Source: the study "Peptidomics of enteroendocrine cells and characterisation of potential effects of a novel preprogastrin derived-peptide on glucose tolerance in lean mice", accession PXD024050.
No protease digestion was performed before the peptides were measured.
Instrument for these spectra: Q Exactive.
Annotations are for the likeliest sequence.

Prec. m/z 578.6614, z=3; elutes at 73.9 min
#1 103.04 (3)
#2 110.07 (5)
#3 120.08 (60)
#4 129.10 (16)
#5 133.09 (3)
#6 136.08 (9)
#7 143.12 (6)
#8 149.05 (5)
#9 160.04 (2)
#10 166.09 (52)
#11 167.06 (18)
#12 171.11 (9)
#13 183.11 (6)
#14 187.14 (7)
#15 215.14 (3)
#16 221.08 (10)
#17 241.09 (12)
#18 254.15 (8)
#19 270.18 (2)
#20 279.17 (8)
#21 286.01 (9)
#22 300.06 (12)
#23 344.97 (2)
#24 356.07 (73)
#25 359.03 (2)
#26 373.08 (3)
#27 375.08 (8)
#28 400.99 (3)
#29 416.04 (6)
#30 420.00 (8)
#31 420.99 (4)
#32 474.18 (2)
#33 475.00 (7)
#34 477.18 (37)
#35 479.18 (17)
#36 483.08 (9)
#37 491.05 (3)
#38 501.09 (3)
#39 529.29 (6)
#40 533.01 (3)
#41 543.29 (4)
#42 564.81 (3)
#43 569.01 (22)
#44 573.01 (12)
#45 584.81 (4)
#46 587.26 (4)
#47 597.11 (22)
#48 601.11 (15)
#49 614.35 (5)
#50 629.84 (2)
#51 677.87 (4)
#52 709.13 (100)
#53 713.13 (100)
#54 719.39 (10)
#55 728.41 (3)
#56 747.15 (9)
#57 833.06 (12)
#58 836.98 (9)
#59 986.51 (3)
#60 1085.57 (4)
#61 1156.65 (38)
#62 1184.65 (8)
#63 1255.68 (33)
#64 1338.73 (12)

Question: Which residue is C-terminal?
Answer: Phenylalanine, symbol F.

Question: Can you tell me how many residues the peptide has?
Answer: Number of residues: 16.

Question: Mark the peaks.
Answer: imm F at 120.08, y1 at 166.09, AVV internal at 270.18, y2 at 279.17, b4 at 474.18, b10 2+ at 543.29, b5 at 587.26, b13 2+ at 677.87, b14-H2O 2+ at 719.39, b14 2+ at 728.41, b9 at 986.51, b10 at 1085.57, a11 at 1156.65, b11 at 1184.65, b12 at 1255.68

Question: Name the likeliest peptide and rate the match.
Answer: DDKDLSKIAVVAVTIF - 99%

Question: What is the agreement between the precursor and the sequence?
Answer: The mass error is +0.7 ppm, as the calculated m/z is 578.6610.

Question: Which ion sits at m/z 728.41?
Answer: That's b14 2+ at m/z 728.41, in other words the first 14 residues (DDKDLSKIAVVAVT), charge 2+.

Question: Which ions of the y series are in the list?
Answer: y1 and y2.

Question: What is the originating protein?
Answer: Amphiregulin (Areg, P31955), residues 185 to 200.